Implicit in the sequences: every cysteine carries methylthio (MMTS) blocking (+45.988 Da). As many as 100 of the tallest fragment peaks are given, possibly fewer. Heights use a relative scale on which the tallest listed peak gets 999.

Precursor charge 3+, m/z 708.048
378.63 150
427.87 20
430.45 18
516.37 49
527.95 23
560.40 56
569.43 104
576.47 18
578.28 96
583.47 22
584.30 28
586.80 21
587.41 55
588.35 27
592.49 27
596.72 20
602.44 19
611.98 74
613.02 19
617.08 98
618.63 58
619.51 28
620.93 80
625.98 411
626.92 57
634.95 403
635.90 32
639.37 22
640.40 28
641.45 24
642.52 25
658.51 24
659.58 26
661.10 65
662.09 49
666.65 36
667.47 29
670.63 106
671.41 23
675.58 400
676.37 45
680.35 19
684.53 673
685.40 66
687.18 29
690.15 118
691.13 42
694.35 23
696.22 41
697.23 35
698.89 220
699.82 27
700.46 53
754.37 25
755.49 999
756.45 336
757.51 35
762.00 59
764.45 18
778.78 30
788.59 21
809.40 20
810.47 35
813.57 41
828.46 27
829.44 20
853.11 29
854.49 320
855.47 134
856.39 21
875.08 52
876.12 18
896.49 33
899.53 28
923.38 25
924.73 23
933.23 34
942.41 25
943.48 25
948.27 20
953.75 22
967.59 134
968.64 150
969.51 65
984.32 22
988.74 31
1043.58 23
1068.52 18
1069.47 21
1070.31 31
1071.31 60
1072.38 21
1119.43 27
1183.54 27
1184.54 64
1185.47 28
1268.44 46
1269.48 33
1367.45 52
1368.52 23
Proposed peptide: SWDAHLVNMTLVPEVVLAK
How sure: confident, 99%
Modified residues: none
Molecular formula: C97H156N24O27S
Share of listed intensity explained: 58%
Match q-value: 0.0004
Protein's organism: Bemisia tabaci
Neutral mass: 2121.122 Da
Assignments: 378.63: y(7)(2+), 569.43: b(10)-18(2+), 578.28: b(10)(2+), 617.08: y(17)(3+), 625.98: b(11)-18(2+), 634.95: b(11)(2+), 640.40: y(6)-18, 658.51: y(6), 675.58: b(12)-18(2+), 684.53: b(12)(2+), 755.49: y(7), 756.45: y(7) M+1, 809.40: b(7), 854.49: y(8), 855.47: y(8) M+1, 923.38: b(8), 967.59: y(9), 1268.44: b(11), 1269.48: b(11) M+1

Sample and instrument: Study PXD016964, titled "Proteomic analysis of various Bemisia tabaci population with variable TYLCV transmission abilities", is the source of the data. Organism: Bemisia tabaci. Peptides were generated by digestion with trypsin. Instrument | LTQ Orbitrap Velos. Fragment tolerance: 0.5 m/z.